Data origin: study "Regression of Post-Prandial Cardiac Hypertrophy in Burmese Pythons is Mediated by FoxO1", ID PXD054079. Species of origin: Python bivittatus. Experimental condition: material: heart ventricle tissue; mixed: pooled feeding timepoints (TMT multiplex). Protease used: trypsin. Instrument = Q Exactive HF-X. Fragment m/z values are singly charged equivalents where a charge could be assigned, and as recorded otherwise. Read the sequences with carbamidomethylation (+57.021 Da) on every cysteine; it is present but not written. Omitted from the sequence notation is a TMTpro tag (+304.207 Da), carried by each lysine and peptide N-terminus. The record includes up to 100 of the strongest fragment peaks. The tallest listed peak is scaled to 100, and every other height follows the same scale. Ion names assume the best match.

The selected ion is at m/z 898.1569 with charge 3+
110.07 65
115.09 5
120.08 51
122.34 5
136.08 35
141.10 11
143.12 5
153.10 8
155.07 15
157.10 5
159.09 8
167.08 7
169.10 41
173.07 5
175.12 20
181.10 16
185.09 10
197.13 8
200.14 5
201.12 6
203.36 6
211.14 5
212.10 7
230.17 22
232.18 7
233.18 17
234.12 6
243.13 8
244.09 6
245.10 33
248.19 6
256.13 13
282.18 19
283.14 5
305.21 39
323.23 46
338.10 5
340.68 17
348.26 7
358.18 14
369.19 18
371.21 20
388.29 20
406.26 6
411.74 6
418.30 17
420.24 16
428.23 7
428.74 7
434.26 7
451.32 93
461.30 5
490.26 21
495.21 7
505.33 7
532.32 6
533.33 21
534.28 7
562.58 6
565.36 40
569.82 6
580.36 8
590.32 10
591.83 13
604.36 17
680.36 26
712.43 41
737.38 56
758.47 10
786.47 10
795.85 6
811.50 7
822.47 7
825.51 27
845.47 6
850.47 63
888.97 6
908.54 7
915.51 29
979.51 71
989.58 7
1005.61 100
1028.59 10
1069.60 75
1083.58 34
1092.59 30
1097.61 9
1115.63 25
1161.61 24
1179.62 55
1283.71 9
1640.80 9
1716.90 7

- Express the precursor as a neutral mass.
  Using (m/z − 1.00728) × 3, the mass is 2691.449 Da.

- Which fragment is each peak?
  120.08: Imm-F | 136.08: Imm-Y | 141.10: internal PA-CO | 157.10: internal SP-CO | 167.08: internal SP-H2O | 169.10: internal PA | 185.09: internal SP | 201.12: internal LS | 243.13: internal LE | 245.10: internal PM(ox) | 256.13: internal SPA | 282.18: internal PAL | 305.21: intact tag | 358.18: internal PM(ox)L | 420.24: b1+ | 451.32: y1+ | 505.33: a2+ | 533.33: b2+ | 565.36: y2+ | 680.36: b3+ | 712.43: y3+ | 737.38: b4+ | 786.47: b5-CH4SO+ | 822.47: a5+ | 825.51: y4+ | 850.47: b5+ | 908.54: y5-CH4SO+ | 915.51: b6-CH4SO+ | 979.51: b6+ | 1005.61: y6-CH4SO+ | 1028.59: b7-CH4SO+ | 1069.60: y6+ | 1092.59: b7+ | 1115.63: b8-CH4SO+ | 1161.61: b8-H2O+ | 1179.62: b8+ | 1283.71: b10-CH4SO+

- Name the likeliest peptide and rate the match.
  DLM(ox)GLELSPALYPM(ox)LFNK - firm

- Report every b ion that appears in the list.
  b1, b2, b3, b4, b5, b6, b7 and b8.

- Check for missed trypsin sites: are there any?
  No.